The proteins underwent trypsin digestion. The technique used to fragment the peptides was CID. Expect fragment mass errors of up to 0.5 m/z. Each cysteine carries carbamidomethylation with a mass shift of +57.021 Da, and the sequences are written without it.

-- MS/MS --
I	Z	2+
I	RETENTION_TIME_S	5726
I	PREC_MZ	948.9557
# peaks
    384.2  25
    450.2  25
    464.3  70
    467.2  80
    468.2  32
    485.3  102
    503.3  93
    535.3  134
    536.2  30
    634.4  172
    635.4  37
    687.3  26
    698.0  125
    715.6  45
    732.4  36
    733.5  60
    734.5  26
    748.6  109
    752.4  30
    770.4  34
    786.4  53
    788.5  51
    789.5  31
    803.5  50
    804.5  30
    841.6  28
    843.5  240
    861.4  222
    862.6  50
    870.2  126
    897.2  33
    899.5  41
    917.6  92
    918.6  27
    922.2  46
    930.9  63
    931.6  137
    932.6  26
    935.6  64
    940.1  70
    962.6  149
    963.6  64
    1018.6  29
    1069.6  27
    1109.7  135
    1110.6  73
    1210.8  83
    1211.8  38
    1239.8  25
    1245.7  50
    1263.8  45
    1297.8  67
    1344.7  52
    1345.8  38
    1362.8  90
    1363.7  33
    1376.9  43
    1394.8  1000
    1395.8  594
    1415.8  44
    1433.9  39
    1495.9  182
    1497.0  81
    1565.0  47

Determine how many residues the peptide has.
The peptide is 20 residues long.

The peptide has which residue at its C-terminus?
Lysine (K)

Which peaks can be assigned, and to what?
y4: 464.3
y5 +A: 535.3
y6 +V: 634.4
y7 +V: 733.5
y9 +GA: 861.4
y10 +T: 962.6
y11 +F: 1109.7
y12 +T: 1210.8
y13 +S: 1297.8
y14 +P: 1394.8
y14++: 698.0
y15 +T: 1495.9
y15++: 748.6
y17++ +GE: 841.6
y18++ +G: 870.2
b6: 503.3
b8 +PS: 687.3
b9 +T: 788.5
b10 +F: 935.6
b14: 1263.8
b15 +V: 1362.8
b16 +A: 1433.9
b17 +M: 1565.0
y7-H2O: 715.6
y9-H2O: 843.5
y14-H2O: 1376.9
b5-H2O: 384.2
b6-H2O: 485.3
b9-H2O: 770.4
b10-H2O: 917.6
b11-H2O: 1018.6
b14-H2O: 1245.7
b15-H2O: 1344.7
b16-H2O: 1415.8
parent-H2O++: 940.1
y5 13C: 536.2
y6 13C: 635.4
y7 13C: 734.5
b9 13C: 789.5
b10-H2O 13C: 918.6
y10 13C: 963.6
y11 13C: 1110.6
y12 13C: 1211.8
b15-H2O 13C: 1345.8
b15 13C: 1363.7
y14 13C: 1395.8
y15 13C: 1497.0

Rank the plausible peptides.
SAGGETPSTFTGAVVAMADK, 0.99

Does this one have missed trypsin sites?
No missed sites.